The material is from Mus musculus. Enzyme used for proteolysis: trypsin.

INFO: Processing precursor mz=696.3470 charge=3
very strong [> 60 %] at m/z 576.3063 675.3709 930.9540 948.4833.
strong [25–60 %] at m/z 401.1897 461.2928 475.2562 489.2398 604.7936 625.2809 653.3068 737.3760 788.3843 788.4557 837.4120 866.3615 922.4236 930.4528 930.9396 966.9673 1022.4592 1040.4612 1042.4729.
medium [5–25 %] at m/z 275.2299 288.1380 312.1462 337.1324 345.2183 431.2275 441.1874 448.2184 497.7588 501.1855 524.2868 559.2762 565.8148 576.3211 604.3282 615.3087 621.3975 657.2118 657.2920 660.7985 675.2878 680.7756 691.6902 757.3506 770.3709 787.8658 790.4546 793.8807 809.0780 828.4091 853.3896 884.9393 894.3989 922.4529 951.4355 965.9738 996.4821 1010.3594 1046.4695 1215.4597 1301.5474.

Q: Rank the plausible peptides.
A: (cam)-VAWVSHDSTVC(cam)LVDADKK [good]

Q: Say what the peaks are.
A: 576.3063 [y5], 675.3709 [y6], 788.4557 [y7], 948.4833 [y8], 524.2868 [y9++], 837.4120 [y15++], 930.4528 [y16++], 965.9738 [y17++], 737.3760 [b6], 559.2762 [y5-NH3], 828.4091 [y15-H2O++], 1022.4592 [b9-H2O], 930.9540 [y16++ isotope]

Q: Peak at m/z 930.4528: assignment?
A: mz=930.4528; ion=y16++; description=the last 16 residues (WVSHDSTVCLVDADKK), charge 2+

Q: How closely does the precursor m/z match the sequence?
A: Calc. m/z 696.3457, error +1.8 ppm.